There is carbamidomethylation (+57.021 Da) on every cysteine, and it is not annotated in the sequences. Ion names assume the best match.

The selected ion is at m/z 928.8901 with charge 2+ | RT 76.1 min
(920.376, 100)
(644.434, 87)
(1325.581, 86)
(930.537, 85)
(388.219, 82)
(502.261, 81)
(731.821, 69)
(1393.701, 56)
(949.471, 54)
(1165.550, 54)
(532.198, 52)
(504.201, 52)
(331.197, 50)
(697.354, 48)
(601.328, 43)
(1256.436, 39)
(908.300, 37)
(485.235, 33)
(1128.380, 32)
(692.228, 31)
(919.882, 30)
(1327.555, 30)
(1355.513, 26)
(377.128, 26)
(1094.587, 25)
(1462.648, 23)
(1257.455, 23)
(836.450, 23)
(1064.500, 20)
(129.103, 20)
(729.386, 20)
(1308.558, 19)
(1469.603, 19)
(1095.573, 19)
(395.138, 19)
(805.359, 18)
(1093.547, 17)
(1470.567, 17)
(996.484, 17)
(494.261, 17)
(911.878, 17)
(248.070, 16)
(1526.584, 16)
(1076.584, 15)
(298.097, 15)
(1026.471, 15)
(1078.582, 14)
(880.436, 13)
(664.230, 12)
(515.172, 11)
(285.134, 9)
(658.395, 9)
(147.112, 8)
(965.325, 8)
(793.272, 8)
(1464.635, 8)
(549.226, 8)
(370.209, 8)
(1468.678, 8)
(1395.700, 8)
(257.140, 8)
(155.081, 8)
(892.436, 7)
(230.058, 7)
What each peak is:
  147.112 y1
  331.197 y3
  388.219 y4
  502.261 y5
  601.328 y6
  729.386 y7
  949.471 y9
  1064.500 y10
  1165.550 y11
  1325.581 y12
  1462.648 y13
  731.821 y13^2
  805.359 y14^2
  248.070 b2
  395.138 b3
  532.198 b4
  692.228 b5
  793.272 b6
  908.300 b7
  965.325 b8
  1128.380 b9
  1256.436 b10
  1355.513 b11
  1526.584 b13
  129.103 y1-H2O
  370.209 y4-H2O
  485.235 y5-NH3
  1308.558 y12-NH3
  230.058 b2-H2O
  377.128 b3-H2O
  504.201 a4
  664.230 a5
  919.882 precursor-H2O^2
  920.376 precursor-NH3^2
  155.081 internal GP
  257.140 internal FH-CO
  285.134 internal FH
  298.097 internal HC
Putative peptide: CSFHCTDGYQVNGPSK, 99%
Modified residues: only the fixed ones
Chemical formula: C77H113N23O27S2
Calculated monoisotopic mass: 1855.7618 Da
Share of listed intensity explained: 67%
Bonds covered: 13 of 15
Source protein: P-selectin (SELP, P16109)
Protein's organism: Homo sapiens

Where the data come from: The sample was taken from Homo sapiens. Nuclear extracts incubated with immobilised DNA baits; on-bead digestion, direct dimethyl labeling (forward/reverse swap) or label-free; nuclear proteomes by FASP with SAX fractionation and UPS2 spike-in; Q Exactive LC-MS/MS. Sample conditions: material: peripheral blood mononuclear cell nuclear extract; treatment: none (nuclear proteome); extract: nuclear extract, FASP digest; method: label-free, SAX fractionation; fraction: SAX pH 11. Note that fragmentation was by HCD.